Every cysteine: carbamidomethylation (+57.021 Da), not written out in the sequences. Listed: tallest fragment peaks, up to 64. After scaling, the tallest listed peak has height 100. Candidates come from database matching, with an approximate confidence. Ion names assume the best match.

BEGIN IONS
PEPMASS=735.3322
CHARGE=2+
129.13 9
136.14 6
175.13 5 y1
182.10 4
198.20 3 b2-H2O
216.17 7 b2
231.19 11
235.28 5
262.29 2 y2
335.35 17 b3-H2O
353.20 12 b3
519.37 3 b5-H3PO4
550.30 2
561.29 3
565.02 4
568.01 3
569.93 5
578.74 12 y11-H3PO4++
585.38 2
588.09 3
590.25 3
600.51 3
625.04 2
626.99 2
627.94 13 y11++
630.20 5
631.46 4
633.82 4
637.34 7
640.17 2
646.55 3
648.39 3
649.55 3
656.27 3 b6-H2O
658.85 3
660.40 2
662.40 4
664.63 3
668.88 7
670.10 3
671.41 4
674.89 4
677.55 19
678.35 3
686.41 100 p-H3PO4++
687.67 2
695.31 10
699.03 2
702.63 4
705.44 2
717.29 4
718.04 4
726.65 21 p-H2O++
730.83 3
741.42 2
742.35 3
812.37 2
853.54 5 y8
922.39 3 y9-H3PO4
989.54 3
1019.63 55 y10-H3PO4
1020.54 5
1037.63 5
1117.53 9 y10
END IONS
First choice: SKHPS[Phospho]GSNVSFSR
ID confidence: 0.70
Other possibilities: SKHPSGSNVS[Phospho]FSR (0.20); SKHPSGS[Phospho]NVSFSR (0.05); SKHPSGSNVSFS[Phospho]R (0.05)
Protein match: Transmembrane protein 94 (TMEM94, Q12767)
Residues: 509-521
Organism: Homo sapiens
Precursor neutral mass: 1468.650 Da

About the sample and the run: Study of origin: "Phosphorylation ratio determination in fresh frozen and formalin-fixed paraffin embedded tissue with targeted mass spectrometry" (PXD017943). Source species: Homo sapiens. Sample conditions: material: formalin-fixed paraffin-embedded brain tissue; clinical group: glioblastoma multiforme. Measurements were performed with Orbitrap Fusion Lumos as the instrument. Fragments were measured at unit resolution, so match them within 0.5 m/z.